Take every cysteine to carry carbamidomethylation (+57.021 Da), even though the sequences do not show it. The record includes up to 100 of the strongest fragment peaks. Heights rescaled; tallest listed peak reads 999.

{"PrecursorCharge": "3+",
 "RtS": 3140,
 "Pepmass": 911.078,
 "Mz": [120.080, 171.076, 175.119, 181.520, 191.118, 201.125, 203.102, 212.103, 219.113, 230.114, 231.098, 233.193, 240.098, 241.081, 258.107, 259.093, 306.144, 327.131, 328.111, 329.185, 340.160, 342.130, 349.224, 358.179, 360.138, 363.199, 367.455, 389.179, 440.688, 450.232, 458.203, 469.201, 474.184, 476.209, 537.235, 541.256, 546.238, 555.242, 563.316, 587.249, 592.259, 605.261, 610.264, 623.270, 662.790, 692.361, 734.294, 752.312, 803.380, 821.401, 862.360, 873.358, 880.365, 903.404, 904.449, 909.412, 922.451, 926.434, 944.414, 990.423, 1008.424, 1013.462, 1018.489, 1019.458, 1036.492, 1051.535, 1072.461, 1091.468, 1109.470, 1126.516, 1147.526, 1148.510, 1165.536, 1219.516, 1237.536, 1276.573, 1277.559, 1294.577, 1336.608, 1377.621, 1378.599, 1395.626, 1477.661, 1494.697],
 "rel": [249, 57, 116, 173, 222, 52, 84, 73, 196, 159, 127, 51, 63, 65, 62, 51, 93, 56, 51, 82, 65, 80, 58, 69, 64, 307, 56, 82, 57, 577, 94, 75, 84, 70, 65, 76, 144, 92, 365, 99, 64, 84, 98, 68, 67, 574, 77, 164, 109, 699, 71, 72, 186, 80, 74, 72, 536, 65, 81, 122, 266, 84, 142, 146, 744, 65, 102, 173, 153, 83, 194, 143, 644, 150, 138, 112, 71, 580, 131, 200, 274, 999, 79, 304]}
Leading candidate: FASTSEEQQTQVTEENTEELSSTR
Est. probability: 0.99
Modifications: none; Chemical formula: C110H175N31O50; Calculated monoisotopic mass: 2730.2104 Da; Share of listed intensity explained: 82%; Bond coverage: 19 of 23; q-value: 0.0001; From protein: RRM domain-containing protein (KIW84_051668, A0A9D4WMP7); Location: 74-97
Ion assignments: imm(F) at 120.08, y1 at 175.12, a2 at 191.12, internal VT at 201.13, internal TE-CO at 203.10, internal QT-H2O at 212.10, b2 at 219.11, internal QT at 230.11, internal TE at 231.10, internal EQ-H2O at 240.10, internal EE-H2O at 241.08, internal EQ at 258.11, internal EE at 259.09, b3 at 306.14, internal TQV at 329.19, internal TEE-H2O at 342.13, internal TEE at 360.14, y3 at 363.20, b4-H2O at 389.18, y4 at 450.23, internal SEEQ at 474.18, y5 at 563.32, b6-H2O at 605.26, b6 at 623.27, y6 at 692.36, b7-H2O at 734.29, b7 at 752.31, y7 at 821.40, b8-H2O at 862.36, b8 at 880.37, y8 at 922.45, y16^2 at 926.43, b9-H2O at 990.42, b9 at 1008.42, y9-H2O at 1018.49, y9-NH3 at 1019.46, y9 at 1036.49, b10-H2O at 1091.47, b10 at 1109.47, y10-H2O at 1147.53, y10-NH3 at 1148.51, y10 at 1165.54, b11-H2O at 1219.52, b11 at 1237.54, y11-H2O at 1276.57, y11-NH3 at 1277.56, y11 at 1294.58, b12 at 1336.61, y12-H2O at 1377.62, y12-NH3 at 1378.60, y12 at 1395.63, y13-NH3 at 1477.66, y13 at 1494.70

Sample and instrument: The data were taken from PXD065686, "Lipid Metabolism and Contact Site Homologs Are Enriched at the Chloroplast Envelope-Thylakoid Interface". The sample comes from Lathyrus oleraceus. Sample conditions: material: chloroplast membrane fraction; extract: sucrose gradient membrane fraction, in-gel tryptic digest. Cleavage enzyme: trypsin. The mass spectrometer used for acquisition was Orbitrap Eclipse.